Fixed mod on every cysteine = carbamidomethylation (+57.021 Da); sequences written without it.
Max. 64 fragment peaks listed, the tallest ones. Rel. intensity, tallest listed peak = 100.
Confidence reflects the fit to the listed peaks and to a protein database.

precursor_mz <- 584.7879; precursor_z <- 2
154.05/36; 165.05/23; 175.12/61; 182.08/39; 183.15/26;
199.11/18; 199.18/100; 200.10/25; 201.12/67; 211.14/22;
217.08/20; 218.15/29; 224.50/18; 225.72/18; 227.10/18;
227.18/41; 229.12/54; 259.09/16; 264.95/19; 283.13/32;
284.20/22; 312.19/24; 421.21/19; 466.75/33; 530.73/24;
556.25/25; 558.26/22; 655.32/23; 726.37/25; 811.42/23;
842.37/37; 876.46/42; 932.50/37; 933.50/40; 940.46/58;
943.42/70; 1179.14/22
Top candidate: VEENLYM(ox)VR (probable, 90%)
Mods: oxidation on M7; Molecular formula: C50H81N13O17S; Theoretical neutral mass: 1167.5594 Da; Intensity explained: 21%; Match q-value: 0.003; From protein: Beta lactamase (cphA2, O67103); Protein's organism: Aquifex aeolicus; Measured neutral mass: 1167.561 Da
Fragment matches: 175.12 [y1], 201.12 [a2], 229.12 [b2], 811.42 [y6], 940.46 [y7]

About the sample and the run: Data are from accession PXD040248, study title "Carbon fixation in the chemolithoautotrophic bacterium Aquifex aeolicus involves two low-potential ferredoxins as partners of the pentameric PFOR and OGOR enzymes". Source organism: Aquifex aeolicus. The sample: strain: VF5; material: cells; medium: SME mineral medium with thiosulfate under H2/CO2; time: late exponential phase; extract: total protein extract (5% SDS), S-Trap digestion. Proteolytic enzyme: trypsin. Fragment spectra were generated by HCD and measured on Q Exactive.